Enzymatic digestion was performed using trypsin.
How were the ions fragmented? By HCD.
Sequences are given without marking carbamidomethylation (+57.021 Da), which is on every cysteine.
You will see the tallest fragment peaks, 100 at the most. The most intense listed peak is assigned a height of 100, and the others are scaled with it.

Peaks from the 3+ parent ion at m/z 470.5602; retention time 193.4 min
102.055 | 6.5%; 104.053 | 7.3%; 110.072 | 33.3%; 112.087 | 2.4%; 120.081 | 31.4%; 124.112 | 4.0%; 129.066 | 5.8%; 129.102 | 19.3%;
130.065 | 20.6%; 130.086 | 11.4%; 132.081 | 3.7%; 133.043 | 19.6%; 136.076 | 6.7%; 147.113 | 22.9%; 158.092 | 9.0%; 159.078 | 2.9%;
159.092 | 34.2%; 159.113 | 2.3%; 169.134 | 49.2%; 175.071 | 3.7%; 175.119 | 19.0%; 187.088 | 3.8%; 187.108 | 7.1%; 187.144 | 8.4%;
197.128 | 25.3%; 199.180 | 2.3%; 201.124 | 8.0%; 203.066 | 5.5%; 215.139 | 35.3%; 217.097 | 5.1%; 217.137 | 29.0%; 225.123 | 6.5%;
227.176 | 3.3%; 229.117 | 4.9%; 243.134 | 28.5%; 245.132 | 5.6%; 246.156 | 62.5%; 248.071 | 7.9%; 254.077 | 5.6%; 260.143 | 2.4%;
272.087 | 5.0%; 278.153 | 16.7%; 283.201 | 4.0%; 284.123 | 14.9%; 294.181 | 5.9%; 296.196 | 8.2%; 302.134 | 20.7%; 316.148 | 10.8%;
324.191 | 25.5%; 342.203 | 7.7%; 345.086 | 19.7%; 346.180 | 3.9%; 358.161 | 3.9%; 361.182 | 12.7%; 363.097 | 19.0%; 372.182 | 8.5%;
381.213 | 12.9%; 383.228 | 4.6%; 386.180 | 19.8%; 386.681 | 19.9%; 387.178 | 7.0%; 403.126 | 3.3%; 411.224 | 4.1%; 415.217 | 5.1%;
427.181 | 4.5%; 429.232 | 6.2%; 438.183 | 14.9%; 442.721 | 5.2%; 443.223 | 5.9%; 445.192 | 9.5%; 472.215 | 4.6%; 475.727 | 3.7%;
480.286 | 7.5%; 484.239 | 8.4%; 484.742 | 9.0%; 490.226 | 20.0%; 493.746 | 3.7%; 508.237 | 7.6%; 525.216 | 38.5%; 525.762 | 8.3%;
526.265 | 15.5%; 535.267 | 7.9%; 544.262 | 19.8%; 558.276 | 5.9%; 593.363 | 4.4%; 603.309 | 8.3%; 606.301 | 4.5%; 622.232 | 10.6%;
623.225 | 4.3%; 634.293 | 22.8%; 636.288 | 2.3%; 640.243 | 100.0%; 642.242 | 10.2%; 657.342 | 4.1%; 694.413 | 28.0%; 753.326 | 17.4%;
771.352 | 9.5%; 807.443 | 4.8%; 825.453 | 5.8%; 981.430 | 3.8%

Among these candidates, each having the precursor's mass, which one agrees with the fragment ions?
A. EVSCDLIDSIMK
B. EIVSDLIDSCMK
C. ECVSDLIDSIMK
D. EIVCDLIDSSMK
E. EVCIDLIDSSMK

Answer: B, EIVSDLIDSCMK. A count of matched b and y ions gives 4 for A, 12 for B, 2 for C, 5 for D and 4 for E.

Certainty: very high, 99%
Assigned peaks: y1 at 147.113, y2 at 278.153, y3 at 438.183, y4 at 525.216, y5 at 640.243, y6 at 753.326, y8 at 981.430, b2 at 243.134, b3 at 342.203, b4 at 429.232, b5 at 544.262, b6 at 657.342, y1-H2O at 129.102, y1-NH3 at 130.086, y2-H2O at 260.143, y5-H2O at 622.232, b2-H2O at 225.123, b3-H2O at 324.191, b4-H2O at 411.224, a1 at 102.055, a2 at 215.139, VSD-H2O internal at 284.123, VSD internal at 302.134, SDL internal at 316.148, DSC-H2O internal at 345.086, DSC internal at 363.097, IVSD internal at 415.217, imm. M at 104.053, imm. C(cam) at 133.043